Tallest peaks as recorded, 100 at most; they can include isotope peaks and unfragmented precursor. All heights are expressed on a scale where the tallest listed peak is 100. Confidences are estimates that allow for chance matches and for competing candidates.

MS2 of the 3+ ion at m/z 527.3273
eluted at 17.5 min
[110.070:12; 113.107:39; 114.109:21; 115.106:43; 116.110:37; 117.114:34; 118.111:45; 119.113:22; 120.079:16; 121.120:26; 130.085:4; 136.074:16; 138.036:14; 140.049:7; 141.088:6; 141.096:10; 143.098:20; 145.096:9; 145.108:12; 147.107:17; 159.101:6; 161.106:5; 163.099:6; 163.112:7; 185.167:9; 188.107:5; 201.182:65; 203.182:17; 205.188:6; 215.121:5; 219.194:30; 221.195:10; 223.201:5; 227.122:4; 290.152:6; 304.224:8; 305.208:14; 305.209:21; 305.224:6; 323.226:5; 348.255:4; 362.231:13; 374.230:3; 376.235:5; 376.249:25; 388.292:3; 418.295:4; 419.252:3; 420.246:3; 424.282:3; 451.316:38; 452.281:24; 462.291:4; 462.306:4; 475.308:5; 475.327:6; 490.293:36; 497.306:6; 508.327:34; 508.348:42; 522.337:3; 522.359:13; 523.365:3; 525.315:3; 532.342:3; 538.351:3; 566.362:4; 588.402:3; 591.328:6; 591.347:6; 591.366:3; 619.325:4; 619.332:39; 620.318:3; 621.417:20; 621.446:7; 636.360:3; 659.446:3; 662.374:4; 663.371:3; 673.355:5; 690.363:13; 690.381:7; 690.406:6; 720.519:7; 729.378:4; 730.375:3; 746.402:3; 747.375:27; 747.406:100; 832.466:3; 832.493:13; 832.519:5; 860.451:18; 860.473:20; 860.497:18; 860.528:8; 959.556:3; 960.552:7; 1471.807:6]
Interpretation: (+304.21)-ANEAGIVLGK(+304.21)
Reliability: 0.99
Next best: nothing close
Modified residues: an iTRAQ 8-plex tag on the N-terminus and an iTRAQ 8-plex tag on K10
Monoisotopic mass: 1578.9555 Da
Intensity explained: 49%
Cleavages seen: 9 of 9
Ion assignments: y1 (451.316), y2 (508.348), y3 (621.417), b1 (376.249), b2 (490.293), b3 (619.332), b4 (690.381), b5 (747.406), b6 (860.473), b7 (959.556), b4-NH3 (673.355), b5-H2O (729.378), a1 (348.255), a2 (462.291), a3 (591.347), a4 (662.374), whole tag (305.209), tag reporter (113.107), tag reporter (114.109), tag reporter (115.106), tag reporter (116.110), tag reporter (117.114), tag reporter (118.111), tag reporter (119.113), tag reporter (121.120), a4 iso1 (663.371), b5-H2O iso1 (730.375)

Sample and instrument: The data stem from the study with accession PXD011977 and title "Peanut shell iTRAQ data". Species of origin: Arachis hypogaea. Sample details: run type: fraction series; material: shell; extract: high-pH reversed-phase peptide fraction; itraq channels: mixed treatment conditions. The protease here was trypsin. Tandem mass spectra were obtained on TripleTOF 5600.